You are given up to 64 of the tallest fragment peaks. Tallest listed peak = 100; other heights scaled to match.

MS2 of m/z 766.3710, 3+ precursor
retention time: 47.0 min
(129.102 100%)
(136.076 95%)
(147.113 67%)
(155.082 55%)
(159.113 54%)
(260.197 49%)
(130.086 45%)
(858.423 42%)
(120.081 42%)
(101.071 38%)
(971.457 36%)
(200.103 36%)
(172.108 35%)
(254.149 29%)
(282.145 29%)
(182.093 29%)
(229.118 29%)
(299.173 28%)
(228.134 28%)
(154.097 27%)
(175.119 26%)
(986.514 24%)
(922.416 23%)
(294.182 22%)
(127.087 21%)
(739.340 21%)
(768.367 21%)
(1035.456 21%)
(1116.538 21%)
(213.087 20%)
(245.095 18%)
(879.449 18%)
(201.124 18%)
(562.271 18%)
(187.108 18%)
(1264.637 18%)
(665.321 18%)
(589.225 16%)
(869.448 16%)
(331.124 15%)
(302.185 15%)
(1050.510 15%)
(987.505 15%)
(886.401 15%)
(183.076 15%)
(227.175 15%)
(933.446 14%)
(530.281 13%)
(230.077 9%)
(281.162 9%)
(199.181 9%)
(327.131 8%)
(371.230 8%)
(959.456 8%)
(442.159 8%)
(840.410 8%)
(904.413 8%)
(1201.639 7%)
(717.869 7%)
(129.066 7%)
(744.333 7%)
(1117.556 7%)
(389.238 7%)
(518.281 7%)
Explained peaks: [(147.113, "y_1+ +K"), (260.197, "y_2+ +L"), (389.238, "y_3+ +E"), (518.281, "y_4+ +E"), (665.321, "y_5+ +M(+15.99)"), (922.416, "y_7+ +EQ"), (1050.510, "y_8+ +K"), (1264.637, "y_10+ +TL"), (200.103, "b_2+ +QA"), (299.173, "b_3+ +V"), (904.413, "b_8+"), (129.102, "y_1-H2O+"), (130.086, "y_1-NH3+"), (371.230, "y_3-H2O+"), (858.423, "y_7-CH4SO+"), (986.514, "y_8-CH4SO+"), (182.093, "b_2-H2O+"), (183.076, "b_2-NH3+"), (281.162, "b_3-H2O+"), (282.145, "b_3-NH3+"), (739.340, "b_7-H2O+"), (886.401, "b_8-H2O+"), (101.071, "a_1+"), (172.108, "a_2+"), (331.124, "TDN internal"), (120.081, "imm. F")]
Proposed peptide: QAVQTDNFETLKEQM(+15.99)EELK
Reliability: 99%
Alternative assignments: none close
Monoisotopic mass: 2296.0893 Da; Bond coverage: 11 of 18; Measured neutral mass: 2296.091 Da; Residues the ladder does not order: Q1-A2, Q4-F8, T10-L11, E13-Q14

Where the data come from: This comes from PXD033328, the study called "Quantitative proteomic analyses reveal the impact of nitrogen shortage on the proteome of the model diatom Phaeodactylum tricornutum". Biological source: Phaeodactylum tricornutum. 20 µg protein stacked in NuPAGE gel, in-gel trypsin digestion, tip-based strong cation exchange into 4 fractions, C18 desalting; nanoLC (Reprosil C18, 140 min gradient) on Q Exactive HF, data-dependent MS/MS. Conditions of this sample: strain: Pt1 CCMP2561; material: cells; time: 7 days. Peptides were produced with trypsin as the protease. Instrument: Q Exactive HF (fragmentation by HCD).